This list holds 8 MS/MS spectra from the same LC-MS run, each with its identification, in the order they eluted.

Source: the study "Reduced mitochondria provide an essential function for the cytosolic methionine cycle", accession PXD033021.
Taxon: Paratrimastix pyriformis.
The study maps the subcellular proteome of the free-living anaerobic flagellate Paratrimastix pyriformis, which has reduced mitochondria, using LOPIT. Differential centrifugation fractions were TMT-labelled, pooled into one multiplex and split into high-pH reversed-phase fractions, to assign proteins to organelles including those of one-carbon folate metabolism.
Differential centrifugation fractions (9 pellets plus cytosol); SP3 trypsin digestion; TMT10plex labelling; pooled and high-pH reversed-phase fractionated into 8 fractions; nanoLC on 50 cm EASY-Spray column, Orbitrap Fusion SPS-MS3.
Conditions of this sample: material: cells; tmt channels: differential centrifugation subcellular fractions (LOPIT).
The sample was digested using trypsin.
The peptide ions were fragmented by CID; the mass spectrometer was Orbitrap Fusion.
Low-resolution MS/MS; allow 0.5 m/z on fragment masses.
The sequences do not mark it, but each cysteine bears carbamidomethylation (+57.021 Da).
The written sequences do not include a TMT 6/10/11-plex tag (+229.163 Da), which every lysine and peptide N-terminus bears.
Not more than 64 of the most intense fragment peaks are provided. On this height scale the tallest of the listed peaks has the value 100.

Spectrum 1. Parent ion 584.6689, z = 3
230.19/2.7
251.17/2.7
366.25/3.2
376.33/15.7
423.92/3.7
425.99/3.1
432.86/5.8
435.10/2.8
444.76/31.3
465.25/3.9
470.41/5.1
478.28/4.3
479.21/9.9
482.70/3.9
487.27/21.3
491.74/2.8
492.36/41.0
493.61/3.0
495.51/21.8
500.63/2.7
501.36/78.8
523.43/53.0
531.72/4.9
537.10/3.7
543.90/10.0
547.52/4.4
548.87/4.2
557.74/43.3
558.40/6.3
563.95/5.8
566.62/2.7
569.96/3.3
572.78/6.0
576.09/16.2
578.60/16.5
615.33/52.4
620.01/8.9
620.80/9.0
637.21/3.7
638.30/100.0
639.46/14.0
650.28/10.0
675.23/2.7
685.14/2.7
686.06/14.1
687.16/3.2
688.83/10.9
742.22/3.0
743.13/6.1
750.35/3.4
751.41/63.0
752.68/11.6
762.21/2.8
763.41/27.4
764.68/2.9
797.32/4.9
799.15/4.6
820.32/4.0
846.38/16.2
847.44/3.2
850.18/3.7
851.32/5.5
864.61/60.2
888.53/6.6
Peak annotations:
376.33 → y1 or y4(2+)
444.76 → y5(2+)
492.36 → b6-18(2+)
495.51 → y6(2+)
501.36 → b6(2+)
523.43 → y2
557.74 → b7(2+)
578.60 → p-18(3+)
615.33 → b8(2+)
638.30 → y3
639.46 → y3 M+1
650.28 → b3
688.83 → b9(2+)
751.41 → y4
763.41 → b4
846.38 → b5-18
847.44 → b5-18 M+1
888.53 → y5
Interpretation: CFLLTHLDFK
Certainty: high
Not ruled out: none close
Precursor mass error: +0.2 ppm
Backbone bonds with an ion: 7 of 9
Protein: Transmembrane 9 superfamily member (PAPYR_2327, A0ABQ8UQ47)
Protein's organism: Paratrimastix pyriformis
Observed mass: 1750.985 Da

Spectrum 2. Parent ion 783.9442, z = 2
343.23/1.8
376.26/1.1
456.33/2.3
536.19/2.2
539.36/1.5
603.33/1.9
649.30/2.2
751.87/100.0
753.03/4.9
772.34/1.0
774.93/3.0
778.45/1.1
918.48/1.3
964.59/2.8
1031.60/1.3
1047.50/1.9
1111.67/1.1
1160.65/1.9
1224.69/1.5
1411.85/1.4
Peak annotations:
343.23 → b1
376.26 → y1
456.33 → b2
536.19 → y2
603.33 → b3
649.30 → y3
774.93 → p-18(2+)
918.48 → b5
964.59 → y5
1031.60 → b6
Interpretation: LLM[Oxidation]WEICK
Certainty: fairly high
Not ruled out: none close
Precursor mass error: +1.5 ppm
Backbone bonds with an ion: 6 of 7
Observed mass: 1565.874 Da

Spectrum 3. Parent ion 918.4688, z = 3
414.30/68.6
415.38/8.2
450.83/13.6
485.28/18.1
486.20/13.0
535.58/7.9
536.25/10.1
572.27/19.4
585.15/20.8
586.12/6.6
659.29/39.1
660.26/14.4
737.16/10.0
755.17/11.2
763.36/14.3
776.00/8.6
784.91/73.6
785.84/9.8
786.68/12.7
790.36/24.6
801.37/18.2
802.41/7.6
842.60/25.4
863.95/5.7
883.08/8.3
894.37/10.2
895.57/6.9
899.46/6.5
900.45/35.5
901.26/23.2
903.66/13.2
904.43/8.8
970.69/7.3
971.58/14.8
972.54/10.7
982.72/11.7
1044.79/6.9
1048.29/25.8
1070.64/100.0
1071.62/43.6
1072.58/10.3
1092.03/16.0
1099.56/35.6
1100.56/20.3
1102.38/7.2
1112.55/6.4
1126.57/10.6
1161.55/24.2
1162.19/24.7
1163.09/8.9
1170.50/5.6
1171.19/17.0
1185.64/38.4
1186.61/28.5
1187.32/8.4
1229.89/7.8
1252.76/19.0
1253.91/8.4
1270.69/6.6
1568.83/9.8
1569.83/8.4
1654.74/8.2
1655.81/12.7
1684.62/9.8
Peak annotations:
414.30 → y4
415.38 → y4 M+1
450.83 → b6(2+)
485.28 → y5
572.27 → y6
659.29 → y7
660.26 → y7 M+1
763.36 → b12(2+)
776.00 → y15-18(2+)
784.91 → y15(2+)
790.36 → y8
801.37 → b5
802.41 → b5 M+1
842.60 → y16(2+)
883.08 → y17-18(2+)
900.45 → b6
901.26 → b6 M+1
971.58 → b7
972.54 → b7 M+1
982.72 → b16(2+)
1048.29 → b17(2+)
1070.64 → b8
1071.62 → b8 M+1
1092.03 → b18(2+)
1099.56 → y11
1100.56 → y11 M+1
1161.55 → b20-18(2+)
1170.50 → b20(2+)
1185.64 → b9
1186.61 → b9 M+1
1568.83 → y15
1569.83 → y15 M+1
1654.74 → b13
Interpretation: EDDVIVAVDPNEEPVLMSSAPAAR
Certainty: high
Not ruled out: none close
Precursor mass error: +1.9 ppm
Backbone bonds with an ion: 12 of 23
Protein: 77 kDa echinoderm microtubule-associated protein (PAPYR_3190, A0ABQ8UN04)
Protein's organism: Paratrimastix pyriformis
Observed mass: 2752.385 Da

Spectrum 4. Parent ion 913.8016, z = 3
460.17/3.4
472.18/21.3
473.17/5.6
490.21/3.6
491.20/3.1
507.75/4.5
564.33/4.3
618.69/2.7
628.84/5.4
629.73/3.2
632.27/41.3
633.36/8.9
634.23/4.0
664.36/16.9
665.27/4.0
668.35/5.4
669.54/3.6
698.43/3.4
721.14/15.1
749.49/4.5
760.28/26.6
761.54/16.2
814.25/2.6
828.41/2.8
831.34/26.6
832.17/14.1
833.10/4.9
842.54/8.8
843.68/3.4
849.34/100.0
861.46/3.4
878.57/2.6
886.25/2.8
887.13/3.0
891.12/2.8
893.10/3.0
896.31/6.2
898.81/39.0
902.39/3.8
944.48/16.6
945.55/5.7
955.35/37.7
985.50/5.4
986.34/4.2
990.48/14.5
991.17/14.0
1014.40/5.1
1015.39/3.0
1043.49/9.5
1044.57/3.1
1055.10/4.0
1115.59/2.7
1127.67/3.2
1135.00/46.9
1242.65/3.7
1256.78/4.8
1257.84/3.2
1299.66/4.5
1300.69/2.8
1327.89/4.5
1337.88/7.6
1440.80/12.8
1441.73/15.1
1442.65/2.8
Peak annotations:
460.17 → b2
472.18 → y4
473.17 → y4 M+1
632.27 → y5
633.36 → y5 M+1
664.36 → b10(2+)
668.35 → b4-17
721.14 → b11(2+)
749.49 → b12(2+)
760.28 → y6
831.34 → y7
832.17 → y7 M+1
849.34 → b14(2+)
898.81 → b15(2+)
944.48 → y8
945.55 → y8 M+1
955.35 → b16(2+)
990.48 → b17(2+)
1014.40 → b7
1015.39 → b7 M+1
1043.49 → y9
1044.57 → y9 M+1
1127.67 → b8
1135.00 → b19(2+)
1242.65 → y11
1440.80 → b11
Interpretation: DDPQTEVLEAIGQAVLAQCPEAR
Certainty: high
Not ruled out: none close
Precursor mass error: +3.0 ppm
Backbone bonds with an ion: 12 of 22
Protein: Alanyl-tRNA editing protein Aarsd1 (PAPYR_916, A0ABQ8UTY7)
Protein's organism: Paratrimastix pyriformis
Observed mass: 2738.383 Da

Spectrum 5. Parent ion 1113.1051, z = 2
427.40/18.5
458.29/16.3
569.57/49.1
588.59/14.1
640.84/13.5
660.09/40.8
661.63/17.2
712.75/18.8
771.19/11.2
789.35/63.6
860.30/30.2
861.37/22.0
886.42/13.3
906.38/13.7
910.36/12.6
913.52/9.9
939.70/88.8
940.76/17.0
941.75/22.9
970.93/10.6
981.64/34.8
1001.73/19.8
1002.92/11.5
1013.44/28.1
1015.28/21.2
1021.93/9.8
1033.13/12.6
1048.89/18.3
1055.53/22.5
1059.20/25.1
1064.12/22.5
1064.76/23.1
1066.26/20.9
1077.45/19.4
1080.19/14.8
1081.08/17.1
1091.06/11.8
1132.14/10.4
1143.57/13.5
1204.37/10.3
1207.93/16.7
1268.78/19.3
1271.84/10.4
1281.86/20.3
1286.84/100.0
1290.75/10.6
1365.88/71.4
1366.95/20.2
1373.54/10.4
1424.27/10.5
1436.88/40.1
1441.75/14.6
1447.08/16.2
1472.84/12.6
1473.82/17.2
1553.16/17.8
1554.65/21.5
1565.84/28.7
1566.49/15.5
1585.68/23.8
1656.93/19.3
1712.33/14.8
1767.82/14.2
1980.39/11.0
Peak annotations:
458.29 → b2
569.57 → y5
660.09 → b4
789.35 → b5
860.30 → b6
939.70 → y8
940.76 → y8 M+1
1268.78 → y11
1286.84 → b10
1365.88 → y12
1366.95 → y12 M+1
1436.88 → y13
1472.84 → b11
1565.84 → y14
1585.68 → b12
1656.93 → b13
1767.82 → y16
Interpretation: VESDEAPTLDWLAPLLAR
Certainty: high
Not ruled out: none close
Precursor mass error: +0.6 ppm
Backbone bonds with an ion: 9 of 17
Protein: Uncharacterized protein (PAPYR_7778, A0ABQ8UC50)
Protein's organism: Paratrimastix pyriformis
Observed mass: 2224.196 Da

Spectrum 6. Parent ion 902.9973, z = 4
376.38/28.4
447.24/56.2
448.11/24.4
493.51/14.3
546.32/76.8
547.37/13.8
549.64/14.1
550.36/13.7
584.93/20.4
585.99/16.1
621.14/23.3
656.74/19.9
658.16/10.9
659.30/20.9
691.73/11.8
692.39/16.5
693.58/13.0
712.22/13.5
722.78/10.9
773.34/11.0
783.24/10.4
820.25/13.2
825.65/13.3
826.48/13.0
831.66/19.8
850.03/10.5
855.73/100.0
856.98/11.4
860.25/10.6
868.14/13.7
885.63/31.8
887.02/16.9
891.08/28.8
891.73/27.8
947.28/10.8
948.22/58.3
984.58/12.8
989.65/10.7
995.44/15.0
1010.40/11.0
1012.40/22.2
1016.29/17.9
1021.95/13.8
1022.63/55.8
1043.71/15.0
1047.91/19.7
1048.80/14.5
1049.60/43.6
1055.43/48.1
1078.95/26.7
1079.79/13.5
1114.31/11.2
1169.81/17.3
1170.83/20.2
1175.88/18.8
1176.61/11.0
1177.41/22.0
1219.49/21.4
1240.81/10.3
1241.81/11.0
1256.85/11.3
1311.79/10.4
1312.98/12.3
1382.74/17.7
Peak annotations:
376.38 → y1
447.24 → y2
546.32 → y3
547.37 → y3 M+1
658.16 → b4
659.30 → y4
773.34 → y5
855.73 → b15(2+)
891.08 → b16(2+)
1114.31 → y19(2+)
1175.88 → b21(2+)
1240.81 → b10
1311.79 → b11
1312.98 → y24(2+)
1382.74 → b12
Interpretation: AEEVAQQLAAAAQQAALEAQQSGTLQNLVAK
Certainty: fairly high
Not ruled out: none close
Precursor mass error: +0.7 ppm
Backbone bonds with an ion: 13 of 30
Protein: Cancer susceptibility candidate protein 1 (PAPYR_5286, A0ABQ8UM48)
Protein's organism: Paratrimastix pyriformis
Observed mass: 3607.960 Da

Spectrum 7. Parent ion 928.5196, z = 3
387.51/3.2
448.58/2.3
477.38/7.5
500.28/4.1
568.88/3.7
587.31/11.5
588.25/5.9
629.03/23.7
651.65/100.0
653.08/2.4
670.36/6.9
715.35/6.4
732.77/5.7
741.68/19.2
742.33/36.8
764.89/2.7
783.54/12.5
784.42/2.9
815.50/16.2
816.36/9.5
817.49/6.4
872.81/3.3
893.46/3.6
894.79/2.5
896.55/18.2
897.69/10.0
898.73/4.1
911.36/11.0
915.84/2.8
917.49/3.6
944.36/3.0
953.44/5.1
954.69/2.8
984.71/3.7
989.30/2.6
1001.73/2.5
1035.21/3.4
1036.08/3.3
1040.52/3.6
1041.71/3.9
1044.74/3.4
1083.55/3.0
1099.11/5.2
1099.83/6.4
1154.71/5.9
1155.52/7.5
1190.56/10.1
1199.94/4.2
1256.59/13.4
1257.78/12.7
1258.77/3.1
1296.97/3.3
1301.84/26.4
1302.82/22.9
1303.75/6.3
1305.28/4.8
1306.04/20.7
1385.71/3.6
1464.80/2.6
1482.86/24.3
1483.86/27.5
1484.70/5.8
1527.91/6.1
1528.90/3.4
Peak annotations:
500.28 → y4
587.31 → y5
588.25 → y5 M+1
629.03 → y12(2+)
651.65 → b10(2+)
670.36 → b4
715.35 → y7
742.33 → y14(2+)
783.54 → b5
784.42 → b5 M+1
815.50 → y15(2+)
896.55 → b6
897.69 → b6 M+1
915.84 → y17(2+)
944.36 → y18(2+)
953.44 → b7
1040.52 → b8
1099.11 → b19(2+)
1154.71 → b9
1190.56 → b21-18(2+) or b21-17(2+)
1256.59 → y12
1257.78 → y12 M+1
1301.84 → b10
1302.82 → b10 M+1
1305.28 → b23(2+)
1385.71 → y13
1482.86 → y14
1483.86 → y14 M+1
1527.91 → b12
1528.90 → b12 M+1
Interpretation: IVLDLIGSNFPEPDDITGASLLVR
Certainty: high
Not ruled out: none close
Precursor mass error: +1.8 ppm
Backbone bonds with an ion: 13 of 23
Protein: Translation initiation factor 4E (PAPYR_155, A0ABQ8UZE5)
Protein's organism: Paratrimastix pyriformis
Observed mass: 2782.537 Da

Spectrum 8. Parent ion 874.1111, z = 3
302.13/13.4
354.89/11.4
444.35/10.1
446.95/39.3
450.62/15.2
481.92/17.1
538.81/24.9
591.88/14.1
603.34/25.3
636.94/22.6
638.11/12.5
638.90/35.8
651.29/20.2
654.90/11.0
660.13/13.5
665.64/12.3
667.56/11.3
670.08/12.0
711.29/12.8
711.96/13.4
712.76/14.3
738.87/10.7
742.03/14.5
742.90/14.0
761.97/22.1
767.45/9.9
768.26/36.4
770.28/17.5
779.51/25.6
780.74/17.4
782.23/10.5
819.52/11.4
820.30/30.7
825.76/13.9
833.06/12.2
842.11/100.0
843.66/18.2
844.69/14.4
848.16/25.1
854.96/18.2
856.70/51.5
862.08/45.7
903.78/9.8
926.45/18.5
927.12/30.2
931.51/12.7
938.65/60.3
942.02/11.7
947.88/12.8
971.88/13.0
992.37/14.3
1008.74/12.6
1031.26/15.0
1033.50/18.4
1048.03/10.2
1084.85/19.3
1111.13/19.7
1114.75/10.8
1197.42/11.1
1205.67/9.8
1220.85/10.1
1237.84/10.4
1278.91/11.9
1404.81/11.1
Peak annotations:
446.95 → b7(2+)
638.90 → b11(2+)
651.29 → b4
712.76 → b12(2+)
767.45 → b13-18(2+)
768.26 → y6
820.30 → y14-18(2+)
833.06 → b14-18(2+)
842.11 → b14(2+)
927.12 → b16(2+)
938.65 → y8
992.37 → b17(2+)
1048.03 → b18-18(2+)
1114.75 → b19(2+)
1197.42 → y10
1205.67 → b10
Interpretation: NPPILAGALEAFQMGLMEDMSR
Certainty: fairly high
Not ruled out: none close
Precursor mass error: +2.0 ppm
Backbone bonds with an ion: 9 of 21
Protein: Uncharacterized protein (PAPYR_8162, A0ABQ8UBC9)
Protein's organism: Paratrimastix pyriformis
Observed mass: 2619.311 Da